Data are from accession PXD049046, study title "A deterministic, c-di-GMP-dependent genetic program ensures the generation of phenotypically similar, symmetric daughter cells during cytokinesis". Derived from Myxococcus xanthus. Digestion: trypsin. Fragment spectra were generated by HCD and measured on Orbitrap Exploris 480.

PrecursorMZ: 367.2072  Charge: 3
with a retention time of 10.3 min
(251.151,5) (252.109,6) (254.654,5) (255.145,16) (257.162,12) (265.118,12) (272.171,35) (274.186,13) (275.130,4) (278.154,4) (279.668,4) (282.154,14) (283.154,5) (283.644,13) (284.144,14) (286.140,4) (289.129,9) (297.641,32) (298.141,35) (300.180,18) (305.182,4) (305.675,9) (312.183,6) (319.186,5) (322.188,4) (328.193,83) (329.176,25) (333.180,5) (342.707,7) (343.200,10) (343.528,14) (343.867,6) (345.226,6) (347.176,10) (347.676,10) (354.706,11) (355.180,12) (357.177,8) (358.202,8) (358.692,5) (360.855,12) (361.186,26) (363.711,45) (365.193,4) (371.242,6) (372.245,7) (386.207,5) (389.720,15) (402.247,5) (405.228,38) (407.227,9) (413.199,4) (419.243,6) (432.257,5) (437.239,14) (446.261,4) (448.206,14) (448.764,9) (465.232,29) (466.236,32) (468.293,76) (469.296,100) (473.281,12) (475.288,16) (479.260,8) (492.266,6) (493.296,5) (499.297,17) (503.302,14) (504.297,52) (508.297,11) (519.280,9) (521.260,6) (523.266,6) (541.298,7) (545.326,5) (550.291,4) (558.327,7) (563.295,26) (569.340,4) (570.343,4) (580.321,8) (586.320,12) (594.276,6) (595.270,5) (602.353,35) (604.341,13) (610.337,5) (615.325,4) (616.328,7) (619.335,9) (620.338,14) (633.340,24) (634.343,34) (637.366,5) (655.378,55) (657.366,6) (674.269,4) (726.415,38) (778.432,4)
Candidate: AHLPAHAQVR - good, 90%
Modifications: none
Molecular formula: C48H78N18O12
Calculated mass: 1098.6047 Da
Matched intensity: 7%
Bonds covered: 8 of 9
Measured neutral mass: 1098.600 Da
Stretches of unproven order: V9-R10
Annotation: y2 = 274.186; y3 = 402.247; y4 = 473.281; y5 = 610.337; y5++ = 305.675; y7 = 778.432; y7++ = 389.720; y8++ = 446.261; y9+++ = 343.528; b3 = 322.188; b4 = 419.243; y2-NH3 = 257.162
Apparently also in the isolation window: RGNHEVMVR/3 at m/z 366.53, with y3 = 405.228; b4 = 465.232; y4 = 504.297; b5 = 594.276; y5 = 633.340